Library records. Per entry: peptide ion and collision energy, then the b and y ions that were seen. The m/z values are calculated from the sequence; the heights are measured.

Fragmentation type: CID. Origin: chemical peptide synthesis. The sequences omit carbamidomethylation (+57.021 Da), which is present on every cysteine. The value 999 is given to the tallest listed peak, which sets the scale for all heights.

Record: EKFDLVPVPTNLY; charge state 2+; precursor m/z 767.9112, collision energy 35
[
295.1652 <20> = y2
409.2082 <30> = y3
563.8108 <20> = b10 2+
607.3086 <959> = y5
620.8323 <60> = b11 2+
633.3243 <30> = b5
677.3743 <350> = b12 2+
706.3770 <30> = y6
732.3926 <480> = b6
803.4298 <549> = y7
829.4454 <40> = b7
928.5139 <999> = b8
1025.5667 <10> = b9
1126.6143 <50> = b10
1240.6572 <40> = b11
]

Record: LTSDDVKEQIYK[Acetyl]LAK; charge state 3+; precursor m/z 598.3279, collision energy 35
[
215.1390 <50> = b2
417.1980 <10> = b4
501.3395 <10> = y4
508.7484 <20> = b9 2+
532.2249 <20> = b5
565.2904 <20> = b10 2+
581.8452 <20> = y9 2+
631.2933 <60> = b6
664.4028 <60> = y5
688.8928 <40> = y11 2+
746.4063 <50> = y12 2+
777.4869 <20> = y6
789.9223 <999> = y13 2+
823.9354 <20> = b14 2+
840.4462 <150> = y14 2+
]

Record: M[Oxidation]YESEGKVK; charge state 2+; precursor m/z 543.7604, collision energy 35
[
246.1812 <160> = y2
311.1060 <440> = b2
374.2762 <40> = y3
388.7111 <120> = y7 2+
421.1735 <40> = b7 2+
431.2976 <320> = y4
440.1486 <519> = b3
470.2427 <160> = y8 2+
470.7077 <80> = b8 2+
527.1806 <360> = b4
560.3402 <200> = y5
647.3723 <999> = y6
656.2232 <240> = b5
776.4149 <679> = y7
841.3397 <200> = b7
939.4782 <240> = y8
940.4081 <440> = b8
]

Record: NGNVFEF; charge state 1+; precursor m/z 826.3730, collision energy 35
[
286.1146 <90> = b3
295.1288 <20> = y2
385.1830 <490> = b4
442.1973 <100> = y3
532.2514 <460> = b5
541.2657 <90> = y4
655.3086 <20> = y5
661.2940 <999> = b6
712.3301 <50> = y6
]

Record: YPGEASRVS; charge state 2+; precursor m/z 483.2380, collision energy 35
[
261.1234 <90> = b2
318.1448 <20> = b3
361.2194 <20> = y3
381.1825 <70> = b7 2+
401.7063 <999> = y8 2+
430.7167 <120> = b8 2+
447.1874 <100> = b4
448.2514 <110> = y4
518.2245 <20> = b5
519.2885 <210> = y5
648.3311 <50> = y6
705.3526 <400> = y7
761.3577 <20> = b7
802.4053 <70> = y8
]

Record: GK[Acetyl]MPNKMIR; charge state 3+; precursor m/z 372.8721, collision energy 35
[
175.1190 <20> = y1
228.1343 <180> = b2
228.6174 <20> = b4 2+
274.1729 <10> = y4 2+
288.2030 <30> = y2
331.1943 <40> = y5 2+
349.6863 <10> = b6 2+
359.1747 <70> = b3
379.7207 <110> = y6 2+
419.2435 <70> = y3
445.2410 <999> = y7 2+
530.2937 <30> = y8 2+
547.3384 <20> = y4
661.3814 <10> = y5
]

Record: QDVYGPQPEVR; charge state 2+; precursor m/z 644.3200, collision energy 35
[
244.0928 <80> = b2
274.1874 <90> = y2
314.6743 <10> = y5 2+
343.1612 <340> = b3
363.2007 <40> = y6 2+
391.7114 <20> = y7 2+
403.2299 <20> = y3
473.2431 <230> = y8 2+
500.2827 <779> = y4
506.2245 <180> = b4
522.7773 <70> = y9 2+
563.2460 <110> = b5
580.2908 <70> = y10 2+
628.3413 <60> = y5
660.2988 <50> = b6
725.3940 <529> = y6
782.4155 <999> = y7
788.3574 <170> = b7
945.4789 <639> = y8
1014.4527 <40> = b9
1044.5472 <110> = y9
1113.5211 <50> = b10
1159.5742 <20> = y10
]